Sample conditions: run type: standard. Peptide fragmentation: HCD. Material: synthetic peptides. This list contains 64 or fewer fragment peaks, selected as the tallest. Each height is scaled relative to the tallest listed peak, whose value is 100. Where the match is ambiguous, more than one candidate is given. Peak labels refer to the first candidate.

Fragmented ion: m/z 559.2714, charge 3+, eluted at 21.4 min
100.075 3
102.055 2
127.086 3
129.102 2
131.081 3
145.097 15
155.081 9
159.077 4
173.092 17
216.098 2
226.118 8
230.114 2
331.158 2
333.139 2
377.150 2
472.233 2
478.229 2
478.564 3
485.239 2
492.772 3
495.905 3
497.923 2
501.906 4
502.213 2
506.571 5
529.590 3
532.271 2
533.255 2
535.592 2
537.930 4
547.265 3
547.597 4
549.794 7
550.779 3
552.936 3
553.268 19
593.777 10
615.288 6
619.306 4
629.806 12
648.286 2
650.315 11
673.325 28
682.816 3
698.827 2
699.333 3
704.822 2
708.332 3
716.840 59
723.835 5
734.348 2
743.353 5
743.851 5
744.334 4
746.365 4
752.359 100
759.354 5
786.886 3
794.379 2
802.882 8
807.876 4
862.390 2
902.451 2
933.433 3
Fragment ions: internal AS-CO (131.081), a2+ (145.097), b2-H2O+ (155.081), internal AS (159.077), b2+ (173.092), b3-H2O+ (226.118), b4+ (331.158), y12+++ (478.229), y12+++ iso1 (478.564), y8++ (492.772), y13+++ (501.906), y14+++ (535.592), y9++ (549.794), p-H2O+++ (553.268), y10++ (629.806), y11++ (673.325), y12-NH3++ (708.332), y12++ (716.840), y13-H2O++ (743.353), y13-NH3++ (743.851), y13++ (752.359), y14++ (802.882)
Proposed sequence: ATASSC[Carbamidomethyl]NSPFPQRPR
Confidence in the match: 0.99
Modifications: carbamidomethylation on C6 | Calculated mass: 1674.7896 Da | Precursor mass error: +1.6 ppm | Explained intensity: 70% | Backbone bonds with an ion: 7 of 14 | Measured neutral mass: 1674.792 Da | Stretches of unproven order: S8-R15